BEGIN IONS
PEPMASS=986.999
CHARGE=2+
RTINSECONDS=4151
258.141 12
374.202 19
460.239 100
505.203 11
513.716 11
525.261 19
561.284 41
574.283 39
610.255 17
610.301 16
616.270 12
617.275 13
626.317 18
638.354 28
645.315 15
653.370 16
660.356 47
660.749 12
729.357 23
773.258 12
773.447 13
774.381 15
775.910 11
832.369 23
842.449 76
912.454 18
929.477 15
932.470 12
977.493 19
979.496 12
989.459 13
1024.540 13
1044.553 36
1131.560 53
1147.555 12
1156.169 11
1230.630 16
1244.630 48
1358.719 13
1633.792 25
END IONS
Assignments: 460.239 (y4); 574.283 (y5); 832.369 (y7); 1131.560 (y10); 1244.630 (y11); 616.270 (b5); 729.357 (b6); 842.449 (b7); 929.477 (b8); 1024.540 (b9-H2O)
Putative IDs:
1. (cam)-AIVDC(cam)IISIVEENPESK, probability 30%
Neutral mass: 1971.983 Da

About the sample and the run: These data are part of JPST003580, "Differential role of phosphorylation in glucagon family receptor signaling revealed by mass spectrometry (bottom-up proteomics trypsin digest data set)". In terms of species, the sample is from Homo sapiens. enzyme=trypsin.